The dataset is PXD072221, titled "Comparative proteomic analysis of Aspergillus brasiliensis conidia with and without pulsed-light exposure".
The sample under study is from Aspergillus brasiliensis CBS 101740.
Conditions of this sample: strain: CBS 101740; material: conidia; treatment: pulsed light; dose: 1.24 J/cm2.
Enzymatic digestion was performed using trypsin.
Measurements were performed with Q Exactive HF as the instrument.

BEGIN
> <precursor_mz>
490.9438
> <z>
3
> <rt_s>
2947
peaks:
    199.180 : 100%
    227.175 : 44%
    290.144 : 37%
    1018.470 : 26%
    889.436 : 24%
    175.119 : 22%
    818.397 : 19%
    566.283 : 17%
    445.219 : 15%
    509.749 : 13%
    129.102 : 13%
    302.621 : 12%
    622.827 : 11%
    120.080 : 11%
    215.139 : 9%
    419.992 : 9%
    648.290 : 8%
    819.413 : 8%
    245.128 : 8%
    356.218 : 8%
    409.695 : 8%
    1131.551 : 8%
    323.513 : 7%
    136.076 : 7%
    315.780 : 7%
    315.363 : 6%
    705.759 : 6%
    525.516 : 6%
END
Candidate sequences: {"ILLIEAGIDKDDR": "99%"}
Elemental formula: C64H111N17O22
Theoretical neutral mass: 1469.8090 Da
Cleavages seen: 8 of 12
Source protein: Glucose-methanol-choline oxidoreductase N-terminal domain-containing protein (ASPBRDRAFT_134278, A0A1L9U9G4)
Organism: Aspergillus brasiliensis
Observed mass: 1469.810 Da
Order not shown by the fragments: G7-I8, D9-D11
What each peak is: {"y1": 175.119, "a2": 199.180, "b2": 227.175, "y2": 290.144, "int(LIE)": 356.218, "y8^2+": 445.219, "y9^2+": 509.749, "y10^2+": 566.283, "y11^2+": 622.827, "y5": 648.290, "y7": 818.397, "y8": 889.436, "y9": 1018.470, "y10": 1131.551}